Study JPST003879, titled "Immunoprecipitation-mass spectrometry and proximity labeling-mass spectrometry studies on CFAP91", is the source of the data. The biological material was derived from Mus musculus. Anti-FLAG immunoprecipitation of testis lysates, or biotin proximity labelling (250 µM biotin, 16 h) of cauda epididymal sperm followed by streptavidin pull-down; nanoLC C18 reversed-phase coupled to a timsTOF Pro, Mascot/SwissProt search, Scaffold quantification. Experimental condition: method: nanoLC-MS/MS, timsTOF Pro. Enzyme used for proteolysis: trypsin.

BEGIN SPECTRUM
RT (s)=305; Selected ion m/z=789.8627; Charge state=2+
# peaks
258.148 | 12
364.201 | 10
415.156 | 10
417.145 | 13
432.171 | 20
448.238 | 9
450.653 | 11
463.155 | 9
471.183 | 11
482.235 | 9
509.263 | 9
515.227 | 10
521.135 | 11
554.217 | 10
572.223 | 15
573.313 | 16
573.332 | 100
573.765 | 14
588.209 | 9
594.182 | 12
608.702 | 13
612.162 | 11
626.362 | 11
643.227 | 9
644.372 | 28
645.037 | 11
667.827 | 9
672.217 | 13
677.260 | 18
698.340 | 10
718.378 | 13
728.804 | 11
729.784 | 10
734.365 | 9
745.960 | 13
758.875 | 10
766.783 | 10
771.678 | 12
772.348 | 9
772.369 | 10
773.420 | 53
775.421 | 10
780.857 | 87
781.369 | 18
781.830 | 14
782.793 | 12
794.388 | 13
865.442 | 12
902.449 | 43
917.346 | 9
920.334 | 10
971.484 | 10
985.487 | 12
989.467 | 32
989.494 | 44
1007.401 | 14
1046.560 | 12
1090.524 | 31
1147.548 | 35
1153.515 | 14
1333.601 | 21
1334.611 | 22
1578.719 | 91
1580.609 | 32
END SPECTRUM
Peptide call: [+57.0215]-STGEGTSEEAPLSTR
Reliability: more likely than not
Close rivals: STGE[+57.0215]GTSEEAPLSTR (less likely)
Localization is not certain.
Identified fragments under the best match: 573.332 -> y5, 644.372 -> y6, 773.420 -> y7, 902.449 -> y8, 989.494 -> y9, 1090.524 -> y10, 1147.548 -> y11, 1333.601 -> y13, 432.171 -> b4, 677.260 -> b7, 626.362 -> y6-18, 971.484 -> y9-18, 471.183 -> b5-18, 572.223 -> b6-18, 917.346 -> b9-18, 780.857 -> p-18(2+), 1578.719 -> p, 1334.611 -> y13 M+1